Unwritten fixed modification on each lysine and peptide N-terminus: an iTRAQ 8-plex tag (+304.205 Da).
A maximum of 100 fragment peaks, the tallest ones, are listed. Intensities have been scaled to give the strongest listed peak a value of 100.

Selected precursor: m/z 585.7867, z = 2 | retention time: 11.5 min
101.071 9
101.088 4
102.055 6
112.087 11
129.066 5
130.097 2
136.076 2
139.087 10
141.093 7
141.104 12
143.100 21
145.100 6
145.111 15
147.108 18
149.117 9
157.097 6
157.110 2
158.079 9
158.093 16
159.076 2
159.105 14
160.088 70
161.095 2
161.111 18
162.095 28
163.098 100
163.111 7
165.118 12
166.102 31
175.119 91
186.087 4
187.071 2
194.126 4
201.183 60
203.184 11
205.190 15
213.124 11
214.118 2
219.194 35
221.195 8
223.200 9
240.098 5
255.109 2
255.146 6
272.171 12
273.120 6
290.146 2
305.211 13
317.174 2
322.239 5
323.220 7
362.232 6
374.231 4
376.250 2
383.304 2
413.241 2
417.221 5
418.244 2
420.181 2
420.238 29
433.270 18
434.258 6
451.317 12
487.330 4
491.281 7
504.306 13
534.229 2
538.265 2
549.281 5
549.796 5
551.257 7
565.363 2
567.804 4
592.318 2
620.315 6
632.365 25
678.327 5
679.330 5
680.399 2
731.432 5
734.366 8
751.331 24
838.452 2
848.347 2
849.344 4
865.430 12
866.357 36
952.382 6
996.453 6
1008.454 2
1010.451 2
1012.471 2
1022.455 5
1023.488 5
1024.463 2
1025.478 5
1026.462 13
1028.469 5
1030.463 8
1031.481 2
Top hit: DAENFDR
Confidence: almost certain
Not ruled out: none
Modified residues: only the fixed ones
Calculated mass: 1169.5620 Da
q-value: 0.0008
Fragment matches: 175.12 is y1, 420.24 is b1, 751.33 is y6, 158.09 is y1-NH3, 305.21 is intact tag, 112.09 is imm. R-NH3, 734.37 is b4, 491.28 is b2, 551.26 is y4, 620.32 is b3, 273.12 is y2-NH3, 996.45 is b6, 102.06 is imm. E, 534.23 is y4-NH3, 592.32 is a3, 420.18 is y3-NH3, 157.11 is y1-H2O, 290.15 is y2

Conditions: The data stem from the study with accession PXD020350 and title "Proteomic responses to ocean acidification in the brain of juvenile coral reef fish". Biological source: Acanthochromis polyacanthus. Experimental condition: material: whole brain; time: juvenile, 5 weeks old; extract: protein, tryptic peptides, SCX fractionated; mixed channels: control and elevated CO2 (short-term, long-term, inter-generational) for sensitive and tolerant parental phenotypes. Cleaved with trypsin. Measurements were performed with Q Exactive HF as the instrument.